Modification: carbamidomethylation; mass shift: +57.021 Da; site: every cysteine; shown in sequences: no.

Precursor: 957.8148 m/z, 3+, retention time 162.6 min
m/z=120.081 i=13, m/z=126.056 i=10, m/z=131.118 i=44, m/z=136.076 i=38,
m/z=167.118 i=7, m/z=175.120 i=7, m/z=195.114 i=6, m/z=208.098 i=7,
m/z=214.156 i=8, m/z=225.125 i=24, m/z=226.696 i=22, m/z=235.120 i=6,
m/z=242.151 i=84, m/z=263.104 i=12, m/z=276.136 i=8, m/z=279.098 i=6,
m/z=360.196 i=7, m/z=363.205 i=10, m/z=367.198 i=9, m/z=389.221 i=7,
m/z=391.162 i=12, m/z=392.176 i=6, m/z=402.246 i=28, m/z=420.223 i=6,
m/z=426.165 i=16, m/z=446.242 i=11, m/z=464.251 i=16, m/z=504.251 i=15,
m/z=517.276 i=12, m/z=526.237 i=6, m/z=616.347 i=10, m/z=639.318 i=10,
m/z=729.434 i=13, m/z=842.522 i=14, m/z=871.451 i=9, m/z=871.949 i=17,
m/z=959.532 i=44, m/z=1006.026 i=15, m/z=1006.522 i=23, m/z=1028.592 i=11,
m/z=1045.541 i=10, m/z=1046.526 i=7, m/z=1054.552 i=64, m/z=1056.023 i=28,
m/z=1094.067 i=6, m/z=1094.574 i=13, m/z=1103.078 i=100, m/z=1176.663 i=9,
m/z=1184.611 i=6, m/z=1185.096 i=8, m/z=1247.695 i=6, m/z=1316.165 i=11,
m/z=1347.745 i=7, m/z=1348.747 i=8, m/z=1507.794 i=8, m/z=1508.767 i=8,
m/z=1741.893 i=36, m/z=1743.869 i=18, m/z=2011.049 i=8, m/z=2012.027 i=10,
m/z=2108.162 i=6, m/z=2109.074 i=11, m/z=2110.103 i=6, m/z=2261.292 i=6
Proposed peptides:
  LQFDYPPPATPHCTAFWLLVDLNR: near certain, 99%
PTMs: only the fixed ones
Formula: C135H195N33O35S
Mass error: +0.4 ppm
Intensity explained: 69%
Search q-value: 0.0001
Measured neutral mass: 2870.423 Da
Assignments:
m/z=120.081 i=13 assignment=imm F, m/z=126.056 i=10 assignment=unknown, m/z=131.118 i=44 assignment=unknown, m/z=136.076 i=38 assignment=imm Y,
m/z=167.118 i=7 assignment=internal-PP-CO, m/z=175.120 i=7 assignment=y1, m/z=195.114 i=6 assignment=internal-PP, m/z=208.098 i=7 assignment=unknown,
m/z=214.156 i=8 assignment=a2, m/z=225.125 i=24 assignment=b2-NH3, m/z=226.696 i=22 assignment=unknown, m/z=235.120 i=6 assignment=internal-PH,
m/z=242.151 i=84 assignment=b2, m/z=263.104 i=12 assignment=internal-FD, m/z=276.136 i=8 assignment=internal-QF, m/z=279.098 i=6 assignment=internal-DY,
m/z=360.196 i=7 assignment=unknown, m/z=363.205 i=10 assignment=internal-PPPA, m/z=367.198 i=9 assignment=internal-PPAT, m/z=389.221 i=7 assignment=b3,
m/z=391.162 i=12 assignment=internal-QFD, m/z=392.176 i=6 assignment=unknown, m/z=402.246 i=28 assignment=y3, m/z=420.223 i=6 assignment=unknown,
m/z=426.165 i=16 assignment=unknown, m/z=446.242 i=11 assignment=unknown, m/z=464.251 i=16 assignment=internal-PPPAT, m/z=504.251 i=15 assignment=b4,
m/z=517.276 i=12 assignment=y4, m/z=526.237 i=6 assignment=unknown, m/z=616.347 i=10 assignment=y5, m/z=639.318 i=10 assignment=unknown,
m/z=729.434 i=13 assignment=y6, m/z=842.522 i=14 assignment=y7, m/z=871.451 i=9 assignment=y14^2, m/z=871.949 i=17 assignment=y14^2 iso1,
m/z=959.532 i=44 assignment=unknown, m/z=1006.026 i=15 assignment=y17^2, m/z=1006.522 i=23 assignment=y17^2 iso1, m/z=1028.592 i=11 assignment=y8,
m/z=1045.541 i=10 assignment=y18-H2O^2, m/z=1046.526 i=7 assignment=unknown, m/z=1054.552 i=64 assignment=y18^2, m/z=1056.023 i=28 assignment=unknown,
m/z=1094.067 i=6 assignment=y19-H2O^2, m/z=1094.574 i=13 assignment=y19-NH3^2, m/z=1103.078 i=100 assignment=y19^2, m/z=1176.663 i=9 assignment=unknown,
m/z=1184.611 i=6 assignment=y20^2, m/z=1185.096 i=8 assignment=unknown, m/z=1247.695 i=6 assignment=unknown, m/z=1316.165 i=11 assignment=unknown,
m/z=1347.745 i=7 assignment=y11, m/z=1348.747 i=8 assignment=y11 iso1, m/z=1507.794 i=8 assignment=y12, m/z=1508.767 i=8 assignment=unknown,
m/z=1741.893 i=36 assignment=y14, m/z=1743.869 i=18 assignment=unknown, m/z=2011.049 i=8 assignment=y17, m/z=2012.027 i=10 assignment=unknown,
m/z=2108.162 i=6 assignment=unknown, m/z=2109.074 i=11 assignment=unknown, m/z=2110.103 i=6 assignment=unknown, m/z=2261.292 i=6 assignment=unknown

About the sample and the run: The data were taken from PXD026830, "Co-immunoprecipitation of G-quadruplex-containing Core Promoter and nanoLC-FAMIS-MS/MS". Sample origin: Homo sapiens. Biotinylated G4-containing core promoter DNA on streptavidin beads incubated with HEK293T nuclear extract ± TMPyP4; on-bead two-step trypsin digestion in urea, C18 StageTip desalting; EASY-nLC Hypersil GOLD C18, 3 h gradient, Orbitrap Exploris 480 with FAIMS Pro. Conditions of this sample: strain: HEK293T; material: nuclear extract; extract: pull-down with biotinylated G4-containing core promoter DNA; treatment: vehicle (DMSO). Protein cleavage by trypsin. Fragmentation: HCD; instrument: Orbitrap Exploris 480.